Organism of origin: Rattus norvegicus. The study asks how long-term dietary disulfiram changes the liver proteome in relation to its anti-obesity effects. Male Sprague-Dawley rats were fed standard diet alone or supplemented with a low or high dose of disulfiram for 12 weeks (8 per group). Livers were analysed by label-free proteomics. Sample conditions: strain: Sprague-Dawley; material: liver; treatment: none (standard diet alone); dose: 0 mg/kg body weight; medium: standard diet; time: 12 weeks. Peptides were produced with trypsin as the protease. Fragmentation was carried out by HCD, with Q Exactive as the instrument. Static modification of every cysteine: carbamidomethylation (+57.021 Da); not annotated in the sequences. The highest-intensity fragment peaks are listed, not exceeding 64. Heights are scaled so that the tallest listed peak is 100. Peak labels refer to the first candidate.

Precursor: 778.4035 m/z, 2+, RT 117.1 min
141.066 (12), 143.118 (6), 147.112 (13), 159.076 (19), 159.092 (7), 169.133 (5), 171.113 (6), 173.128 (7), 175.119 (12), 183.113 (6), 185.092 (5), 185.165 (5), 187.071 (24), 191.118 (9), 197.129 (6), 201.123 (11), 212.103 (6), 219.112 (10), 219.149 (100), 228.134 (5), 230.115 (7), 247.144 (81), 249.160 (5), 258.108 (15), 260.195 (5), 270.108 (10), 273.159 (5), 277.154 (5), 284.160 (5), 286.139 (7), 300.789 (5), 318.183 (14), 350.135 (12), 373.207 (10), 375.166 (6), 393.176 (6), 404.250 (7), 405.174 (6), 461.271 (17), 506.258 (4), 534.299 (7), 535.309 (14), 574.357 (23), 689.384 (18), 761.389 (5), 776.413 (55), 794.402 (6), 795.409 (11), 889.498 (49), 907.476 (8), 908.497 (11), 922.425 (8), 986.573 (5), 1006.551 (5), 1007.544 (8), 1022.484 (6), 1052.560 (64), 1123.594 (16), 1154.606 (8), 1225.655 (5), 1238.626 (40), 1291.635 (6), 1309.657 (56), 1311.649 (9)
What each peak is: 143.118 = int. LG-CO; 147.112 = y1; 159.076 = int. AN[Deamidated]-CO; 171.113 = int. LG; 173.128 = int. LS-CO; 183.113 = int. LS-H2O; 187.071 = int. AN[Deamidated]; 191.118 = int. FA-CO; 201.123 = int. LS; 219.112 = int. FA; 219.149 = a2; 228.134 = int. LGG; 247.144 = b2; 249.160 = int. YL-CO; 258.108 = int. AN[Deamidated]A; 260.195 = y2; 277.154 = int. YL; 286.139 = int. DLG; 318.183 = b3; 350.135 = int. N[Deamidated]AY; 404.250 = y4; 405.174 = int. FAN[Deamidated]A; 461.271 = y5; 574.357 = y6; 689.384 = y7; 776.413 = y8; 889.498 = y9; 1052.560 = y10; 1123.594 = y11; 1238.626 = y12; 1309.657 = y13
Candidate: VFAN[Deamidated]AYLSDLGGSIK
Probability: 99%
Modifications: deamidation on N4; Molecular formula: C71H110N16O23; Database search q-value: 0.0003; From protein: Aldehyde dehydrogenase 1A1 (Aldh1a1, P51647); Species: Rattus norvegicus